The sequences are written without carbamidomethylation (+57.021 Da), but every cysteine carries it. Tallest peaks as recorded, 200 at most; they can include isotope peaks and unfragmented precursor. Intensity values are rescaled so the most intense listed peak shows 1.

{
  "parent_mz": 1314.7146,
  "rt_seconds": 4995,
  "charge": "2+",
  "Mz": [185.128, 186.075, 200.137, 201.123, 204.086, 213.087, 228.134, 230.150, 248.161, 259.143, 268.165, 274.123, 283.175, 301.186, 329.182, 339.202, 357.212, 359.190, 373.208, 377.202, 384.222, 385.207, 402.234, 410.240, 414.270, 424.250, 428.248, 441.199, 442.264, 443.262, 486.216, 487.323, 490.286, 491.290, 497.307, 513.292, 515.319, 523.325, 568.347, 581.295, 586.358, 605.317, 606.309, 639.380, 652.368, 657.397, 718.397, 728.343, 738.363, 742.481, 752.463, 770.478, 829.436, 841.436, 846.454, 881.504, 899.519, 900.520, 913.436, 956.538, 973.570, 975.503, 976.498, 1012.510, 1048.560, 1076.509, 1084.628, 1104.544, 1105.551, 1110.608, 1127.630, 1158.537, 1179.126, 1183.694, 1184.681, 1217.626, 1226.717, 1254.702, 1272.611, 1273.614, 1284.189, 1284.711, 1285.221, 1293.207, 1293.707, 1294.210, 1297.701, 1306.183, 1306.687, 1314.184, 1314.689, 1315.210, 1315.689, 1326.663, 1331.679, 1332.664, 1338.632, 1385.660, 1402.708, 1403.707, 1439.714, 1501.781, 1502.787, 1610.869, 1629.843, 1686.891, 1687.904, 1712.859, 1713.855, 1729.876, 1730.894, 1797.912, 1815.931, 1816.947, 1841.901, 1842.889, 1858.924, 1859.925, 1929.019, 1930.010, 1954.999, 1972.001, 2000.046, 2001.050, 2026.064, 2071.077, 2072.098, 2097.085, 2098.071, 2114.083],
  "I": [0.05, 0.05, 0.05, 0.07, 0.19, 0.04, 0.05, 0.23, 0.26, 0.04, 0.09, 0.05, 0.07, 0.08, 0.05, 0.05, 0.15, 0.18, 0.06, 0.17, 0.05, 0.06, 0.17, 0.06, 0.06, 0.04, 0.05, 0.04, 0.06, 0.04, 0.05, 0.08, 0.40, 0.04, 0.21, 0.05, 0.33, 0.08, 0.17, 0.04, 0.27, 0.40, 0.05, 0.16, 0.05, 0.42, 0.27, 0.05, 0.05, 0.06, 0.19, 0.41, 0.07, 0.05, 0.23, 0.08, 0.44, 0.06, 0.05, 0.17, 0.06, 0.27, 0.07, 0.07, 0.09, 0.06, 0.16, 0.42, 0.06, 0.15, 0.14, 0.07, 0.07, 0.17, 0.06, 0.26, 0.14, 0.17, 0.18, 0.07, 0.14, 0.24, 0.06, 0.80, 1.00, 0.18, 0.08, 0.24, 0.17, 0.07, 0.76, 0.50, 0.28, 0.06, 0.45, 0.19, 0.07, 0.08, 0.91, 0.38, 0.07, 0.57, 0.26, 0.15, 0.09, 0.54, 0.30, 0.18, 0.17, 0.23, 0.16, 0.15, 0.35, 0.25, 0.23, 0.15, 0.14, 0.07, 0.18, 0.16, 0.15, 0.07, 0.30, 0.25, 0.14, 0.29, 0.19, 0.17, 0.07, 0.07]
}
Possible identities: {"TKATIAALEGK(+43.01)VANLEEQLDLETK": "90%"}
Modifications: carbamylation on K11
Elemental formula: C113H194N30O41
Calculated mass: 2627.4018 Da
Matched intensity: 55%
Backbone bonds with an ion: 21 of 23
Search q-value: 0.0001
Protein: Myosin motor domain-containing protein (DPMN_026642, A0A9D4RDQ0)
Protein positions: 1705-1728
Organism: Dreissena polymorpha
Annotation: 185.128 IA internal, 228.134 NL internal, 230.150 b2, 248.161 y2, 283.175 b3-H2O, 301.186 b3, 357.212 ATIA internal, 359.190 y3-H2O, 377.202 y3, 384.222 b4-H2O, 385.207 b4-NH3, 402.234 b4, 414.270 KATI internal, 486.216 NLEE internal, 487.323 a5, 490.286 y4, 491.290 y4 13C, 497.307 b5-H2O, 515.319 b5, 568.347 b6-H2O, 586.358 b6, 605.317 y5, 639.380 b7-H2O, 657.397 b7, 718.397 y6, 742.481 a8, 752.463 b8-H2O, 770.478 b8, 829.436 y7-NH3, 846.454 y7, 881.504 b9-H2O, 899.519 b9, 900.520 b9 13C, 956.538 b10, 975.503 y8, 976.498 y8 13C, 1048.560 y19-H2O++, 1104.544 y9, 1105.551 y9 13C, 1110.608 b11-NH3, 1127.630 b11, 1217.626 y10, 1226.717 b12, 1306.183 parent-NH3++, 1306.687 parent-NH3++ 13C, 1331.679 y11, 1385.660 y12-NH3, 1402.708 y12, 1403.707 y12 13C, 1501.781 y13, 1502.787 y13 13C, 1712.859 y15-NH3, 1713.855 y15-NH3 13C, 1729.876 y15, 1841.901 y16-NH3, 1842.889 y16-NH3 13C, 1858.924 y16, 1859.925 y16 13C, 1954.999 y17-NH3, 1972.001 y17, 2026.064 y18-NH3, 2097.085 y19-NH3, 2098.071 y19-NH3 13C, 2114.083 y19

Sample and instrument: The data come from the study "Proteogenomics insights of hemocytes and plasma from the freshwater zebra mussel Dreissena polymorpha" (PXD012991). organism=Dreissena polymorpha. The sample was digested using trypsin. Spectra from Q Exactive.